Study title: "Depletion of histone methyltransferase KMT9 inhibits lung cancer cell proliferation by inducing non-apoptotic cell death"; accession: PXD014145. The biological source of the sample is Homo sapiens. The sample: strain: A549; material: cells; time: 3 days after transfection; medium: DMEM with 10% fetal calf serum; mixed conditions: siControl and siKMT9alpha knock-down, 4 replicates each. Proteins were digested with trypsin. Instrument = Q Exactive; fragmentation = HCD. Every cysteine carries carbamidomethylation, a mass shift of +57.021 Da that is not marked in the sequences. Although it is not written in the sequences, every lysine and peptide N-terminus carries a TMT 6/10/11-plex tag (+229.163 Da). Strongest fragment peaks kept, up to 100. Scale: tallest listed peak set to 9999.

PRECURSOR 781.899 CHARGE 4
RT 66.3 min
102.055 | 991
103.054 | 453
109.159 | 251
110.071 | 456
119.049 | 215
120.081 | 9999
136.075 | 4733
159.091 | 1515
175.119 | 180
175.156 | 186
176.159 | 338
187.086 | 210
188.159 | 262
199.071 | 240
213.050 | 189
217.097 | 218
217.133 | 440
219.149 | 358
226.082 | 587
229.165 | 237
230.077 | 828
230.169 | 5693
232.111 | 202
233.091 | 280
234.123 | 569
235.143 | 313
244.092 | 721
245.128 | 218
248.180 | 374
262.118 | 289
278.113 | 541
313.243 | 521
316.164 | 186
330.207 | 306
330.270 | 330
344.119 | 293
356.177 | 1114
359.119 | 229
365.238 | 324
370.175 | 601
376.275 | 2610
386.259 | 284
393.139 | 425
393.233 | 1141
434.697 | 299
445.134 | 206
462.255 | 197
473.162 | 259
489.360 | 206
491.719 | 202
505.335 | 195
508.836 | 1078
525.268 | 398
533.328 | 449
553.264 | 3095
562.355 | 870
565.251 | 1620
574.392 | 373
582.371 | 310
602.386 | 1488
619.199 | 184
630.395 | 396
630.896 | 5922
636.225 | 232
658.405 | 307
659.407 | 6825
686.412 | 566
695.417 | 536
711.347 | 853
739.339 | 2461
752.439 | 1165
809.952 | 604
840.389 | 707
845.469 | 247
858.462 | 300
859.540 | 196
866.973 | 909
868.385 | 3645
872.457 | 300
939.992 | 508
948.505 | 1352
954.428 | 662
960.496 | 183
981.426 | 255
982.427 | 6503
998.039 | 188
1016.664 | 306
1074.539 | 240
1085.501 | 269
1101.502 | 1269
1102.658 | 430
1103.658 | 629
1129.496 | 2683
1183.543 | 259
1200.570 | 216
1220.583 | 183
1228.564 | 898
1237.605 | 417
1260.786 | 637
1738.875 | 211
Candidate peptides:
1. YCWENFVYNDNEPFKPWK at M+1 (confidence 90%)
Mods: only the fixed ones
Monoisotopic mass: 3122.5569 Da
Share of listed intensity explained: 83%
Neutral mass: 3123.567 Da (M+1 peak)
Fragment annotation: 120.081 is imm(F) | 659.407 is y3 | 982.427 is b5 | 630.896 is y6++ | 230.169 is intact tag | 136.075 is imm(Y) | 868.385 is b4 | 553.264 is b2 | 1129.496 is b6 | 376.275 is y1 | 739.339 is b3 | 159.091 is imm(W) | 602.386 is int. PFK | 948.505 is y11++ | 1101.502 is a6 | 752.439 is y8++ | 393.233 is b1 | 508.836 is y4++ | 102.055 is imm(E) | 866.973 is y10++ | 1228.564 is b7 | 562.355 is y2 | 711.347 is a3 | 230.077 is int. ND | 244.092 is int. EN | 840.389 is a4 | 954.428 is a5 | 1260.786 is y6 | 809.952 is y9++ | 226.082 is int. EN-H2O | 234.123 is int. NF-CO | 686.412 is y7-H2O++ | 278.113 is int. YN | 695.417 is y7++ | 939.992 is y11-NH3++ | 217.133 is int. PF-CO | 393.139 is int. YND | 525.268 is a2 | 365.238 is a1 | 582.371 is y5++ | 330.207 is y3++ | 1016.664 is y4 | 858.462 is y10-NH3++ | 344.119 is int. NDN | 262.118 is int. NF | 473.162 is int. NDNE | 359.119 is int. DNE | 245.128 is int. PF | 1200.570 is a7 | 505.335 is int. FK | 998.039 is y12++